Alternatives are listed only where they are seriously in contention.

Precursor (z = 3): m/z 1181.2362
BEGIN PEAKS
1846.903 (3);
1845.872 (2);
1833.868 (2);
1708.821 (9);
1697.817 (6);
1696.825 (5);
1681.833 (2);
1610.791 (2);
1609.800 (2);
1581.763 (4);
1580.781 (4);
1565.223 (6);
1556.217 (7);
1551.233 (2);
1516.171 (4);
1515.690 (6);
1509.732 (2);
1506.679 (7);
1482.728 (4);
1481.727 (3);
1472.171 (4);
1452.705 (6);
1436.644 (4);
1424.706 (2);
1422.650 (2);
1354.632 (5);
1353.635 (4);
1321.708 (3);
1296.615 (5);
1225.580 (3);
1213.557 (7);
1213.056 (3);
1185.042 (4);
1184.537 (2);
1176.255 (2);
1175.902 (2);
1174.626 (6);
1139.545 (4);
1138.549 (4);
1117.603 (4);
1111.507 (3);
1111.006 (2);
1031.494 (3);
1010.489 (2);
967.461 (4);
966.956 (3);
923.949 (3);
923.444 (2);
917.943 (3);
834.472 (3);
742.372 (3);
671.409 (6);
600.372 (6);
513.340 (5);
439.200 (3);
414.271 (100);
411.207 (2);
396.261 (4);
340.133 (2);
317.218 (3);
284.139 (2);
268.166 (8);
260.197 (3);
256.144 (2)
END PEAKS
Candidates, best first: {"C[Pyro-carbamidomethyl]PVVFRGPNGASAGVGAQHSQC[Carbamidomethyl]FGPWYASVPGLK": "moderate"}
Fragment annotation: 256.14: internal PW-CO, 260.20: y2, 268.17: internal PGL, 284.14: internal PW, 317.22: y3, 340.13: b3, 396.26: y4-H2O, 411.21: a4, 414.27: y4, 439.20: b4, 513.34: y5, 600.37: y6, 671.41: y7, 742.37: b6, 834.47: y8, 923.44: b19²⁺, 923.95: b19²⁺ iso1, 966.96: b20²⁺, 967.46: b20²⁺ iso1, 1010.49: b9, 1111.01: b22²⁺, 1111.51: b22²⁺ iso1, 1117.60: y10, 1138.55: b11, 1139.55: b11 iso1, 1174.63: y11, 1184.54: b23²⁺, 1185.04: b23²⁺ iso1, 1213.06: b24²⁺, 1213.56: b24²⁺ iso1, 1225.58: b12, 1296.62: b13, 1353.64: b14, 1354.63: b14 iso1, 1424.71: a15, 1452.71: b15, 1481.73: y13, 1482.73: y13 iso1, 1506.68: b29-NH3²⁺, 1509.73: b16, 1556.22: b30-NH3²⁺, 1696.83: y15, 1697.82: y15 iso1, 1708.82: b18, 1833.87: y16, 1845.87: b19

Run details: The study's record names Leishmania tarentolae and Trypanosoma cruzi cruzi. The digesting enzyme was trypsin. The instrument was Q Exactive.